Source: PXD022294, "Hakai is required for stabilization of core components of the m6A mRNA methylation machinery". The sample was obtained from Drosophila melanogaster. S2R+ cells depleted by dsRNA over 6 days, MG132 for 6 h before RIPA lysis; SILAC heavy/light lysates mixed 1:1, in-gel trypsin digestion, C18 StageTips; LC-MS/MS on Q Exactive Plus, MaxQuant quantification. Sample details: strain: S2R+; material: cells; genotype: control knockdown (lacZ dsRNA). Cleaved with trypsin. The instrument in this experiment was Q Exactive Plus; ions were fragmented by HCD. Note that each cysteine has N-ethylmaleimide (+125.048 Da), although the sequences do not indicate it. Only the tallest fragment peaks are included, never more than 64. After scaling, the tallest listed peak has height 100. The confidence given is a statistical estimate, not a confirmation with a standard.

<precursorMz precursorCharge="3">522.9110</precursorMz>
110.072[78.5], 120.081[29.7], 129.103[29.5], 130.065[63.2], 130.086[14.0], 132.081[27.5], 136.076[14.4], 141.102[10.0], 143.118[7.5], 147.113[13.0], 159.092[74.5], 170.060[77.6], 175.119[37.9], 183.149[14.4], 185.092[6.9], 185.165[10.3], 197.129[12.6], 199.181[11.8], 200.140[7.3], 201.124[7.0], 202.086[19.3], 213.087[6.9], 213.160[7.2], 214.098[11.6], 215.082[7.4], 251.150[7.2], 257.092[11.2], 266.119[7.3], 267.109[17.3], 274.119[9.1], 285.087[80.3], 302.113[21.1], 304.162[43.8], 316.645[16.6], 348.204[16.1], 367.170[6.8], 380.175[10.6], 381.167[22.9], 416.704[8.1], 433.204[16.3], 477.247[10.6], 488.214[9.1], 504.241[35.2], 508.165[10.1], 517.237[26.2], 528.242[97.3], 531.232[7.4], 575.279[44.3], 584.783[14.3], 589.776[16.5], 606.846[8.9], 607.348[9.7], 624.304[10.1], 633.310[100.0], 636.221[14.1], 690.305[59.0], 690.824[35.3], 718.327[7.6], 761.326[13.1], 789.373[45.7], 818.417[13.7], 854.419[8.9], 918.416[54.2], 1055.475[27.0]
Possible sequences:
  WDPLHEVDAAEER (very high)
PTMs: none
Formula: C68H99N19O24
Calculated mass: 1565.7110 Da
Intensity explained: 57%
Organism: Drosophila melanogaster
Precursor neutral mass: 1565.711 Da
Residues the ladder does not order: none
Matched peaks:
110.072[78.5] "imm(H)", 120.081[29.7] "?", 129.103[29.5] "?", 130.065[63.2] "?", 130.086[14.0] "?", 132.081[27.5] "?", 136.076[14.4] "?", 141.102[10.0] "?", 143.118[7.5] "?", 147.113[13.0] "?", 159.092[74.5] "imm(W)", 170.060[77.6] "?", 175.119[37.9] "y_1", 183.149[14.4] "?", 185.092[6.9] "DP-CO internal", 185.165[10.3] "?", 197.129[12.6] "?", 199.181[11.8] "?", 200.140[7.3] "?", 201.124[7.0] "?", 202.086[19.3] "?", 213.087[6.9] "DP internal", 213.160[7.2] "?", 214.098[11.6] "?", 215.082[7.4] "?", 251.150[7.2] "LH internal", 257.092[11.2] "?", 266.119[7.3] "?", 267.109[17.3] "HE internal", 274.119[9.1] "a_2", 285.087[80.3] "?", 302.113[21.1] "b_2", 304.162[43.8] "y_2", 316.645[16.6] "?", 348.204[16.1] "PLH internal", 367.170[6.8] "?", 380.175[10.6] "?", 381.167[22.9] "?", 416.704[8.1] "?", 433.204[16.3] "y_3", 477.247[10.6] "PLHE internal", 488.214[9.1] "?", 504.241[35.2] "y_4", 508.165[10.1] "?", 517.237[26.2] "p-NH3 3+", 528.242[97.3] "y_9 2+", 531.232[7.4] "?", 575.279[44.3] "y_5", 584.783[14.3] "y_10 2+", 589.776[16.5] "?", 606.846[8.9] "?", 607.348[9.7] "?", 624.304[10.1] "y_11-H2O 2+", 633.310[100.0] "y_11 2+", 636.221[14.1] "?", 690.305[59.0] "y_6", 690.824[35.3] "y_12 2+", 718.327[7.6] "?", 761.326[13.1] "?", 789.373[45.7] "y_7", 818.417[13.7] "?", 854.419[8.9] "?", 918.416[54.2] "y_8", 1055.475[27.0] "y_9"